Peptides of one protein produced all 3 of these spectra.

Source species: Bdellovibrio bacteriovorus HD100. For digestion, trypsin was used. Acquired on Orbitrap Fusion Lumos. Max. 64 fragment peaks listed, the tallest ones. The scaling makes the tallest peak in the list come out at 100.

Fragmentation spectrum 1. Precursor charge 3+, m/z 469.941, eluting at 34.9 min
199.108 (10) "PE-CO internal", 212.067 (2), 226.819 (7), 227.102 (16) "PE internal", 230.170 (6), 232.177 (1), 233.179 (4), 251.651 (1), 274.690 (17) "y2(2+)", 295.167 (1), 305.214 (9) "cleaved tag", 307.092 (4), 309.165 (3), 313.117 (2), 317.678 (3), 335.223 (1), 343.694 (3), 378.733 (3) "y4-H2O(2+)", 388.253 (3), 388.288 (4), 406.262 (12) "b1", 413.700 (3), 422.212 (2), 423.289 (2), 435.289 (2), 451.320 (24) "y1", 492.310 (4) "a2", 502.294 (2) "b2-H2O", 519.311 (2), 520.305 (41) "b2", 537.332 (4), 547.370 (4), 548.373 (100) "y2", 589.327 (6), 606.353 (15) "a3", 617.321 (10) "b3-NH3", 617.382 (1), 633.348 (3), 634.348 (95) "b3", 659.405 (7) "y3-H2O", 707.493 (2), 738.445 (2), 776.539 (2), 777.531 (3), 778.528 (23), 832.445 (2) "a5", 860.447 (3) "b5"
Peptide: [+304.2071]-TNNPEPK[+304.2071] (fairly confident, 95%)

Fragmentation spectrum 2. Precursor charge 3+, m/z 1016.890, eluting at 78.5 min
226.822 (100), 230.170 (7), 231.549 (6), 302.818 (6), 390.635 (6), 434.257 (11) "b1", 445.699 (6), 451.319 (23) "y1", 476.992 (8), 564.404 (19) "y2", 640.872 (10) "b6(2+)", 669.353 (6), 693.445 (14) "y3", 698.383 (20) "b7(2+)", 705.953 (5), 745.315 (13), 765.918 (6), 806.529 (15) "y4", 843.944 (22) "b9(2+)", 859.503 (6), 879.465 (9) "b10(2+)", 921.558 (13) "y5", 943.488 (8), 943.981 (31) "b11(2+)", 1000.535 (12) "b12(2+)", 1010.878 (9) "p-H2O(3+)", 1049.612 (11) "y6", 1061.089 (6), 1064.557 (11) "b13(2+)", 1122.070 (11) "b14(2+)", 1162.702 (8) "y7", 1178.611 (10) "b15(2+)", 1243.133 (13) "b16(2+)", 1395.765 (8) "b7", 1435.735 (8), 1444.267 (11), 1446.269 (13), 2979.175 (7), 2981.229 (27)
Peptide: [+304.2071]-ELGEK[+304.2071]DDYQAELQDLEIK[+304.2071] (confident, 99%)

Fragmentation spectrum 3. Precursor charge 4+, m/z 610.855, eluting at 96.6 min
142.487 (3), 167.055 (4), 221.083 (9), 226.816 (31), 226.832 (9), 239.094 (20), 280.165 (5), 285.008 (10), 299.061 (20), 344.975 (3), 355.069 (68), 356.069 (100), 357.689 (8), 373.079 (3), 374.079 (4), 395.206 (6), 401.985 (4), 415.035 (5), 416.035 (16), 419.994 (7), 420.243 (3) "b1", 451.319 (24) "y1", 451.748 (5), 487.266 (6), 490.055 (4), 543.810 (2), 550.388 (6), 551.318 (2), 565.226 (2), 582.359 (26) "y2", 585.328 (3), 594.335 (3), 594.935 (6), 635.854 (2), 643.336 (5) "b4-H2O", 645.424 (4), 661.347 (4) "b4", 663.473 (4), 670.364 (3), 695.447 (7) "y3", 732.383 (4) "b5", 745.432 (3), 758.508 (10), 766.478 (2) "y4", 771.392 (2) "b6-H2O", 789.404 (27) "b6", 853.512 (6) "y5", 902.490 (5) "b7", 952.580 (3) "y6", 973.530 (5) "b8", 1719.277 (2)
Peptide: [+304.2071]-DGPSAGIALTTSIVSAIMK[+304.2071] (confident, 99%)

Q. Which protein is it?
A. Lon protease (lon, Q6MH16).

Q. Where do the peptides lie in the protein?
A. TNNPEPK (58-64), ELGEKDDYQAELQDLEIK (238-255), DGPSAGIALTTSIVSAIMK (705-723).

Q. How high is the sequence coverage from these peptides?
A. 5%, that is 44 of 831 residues.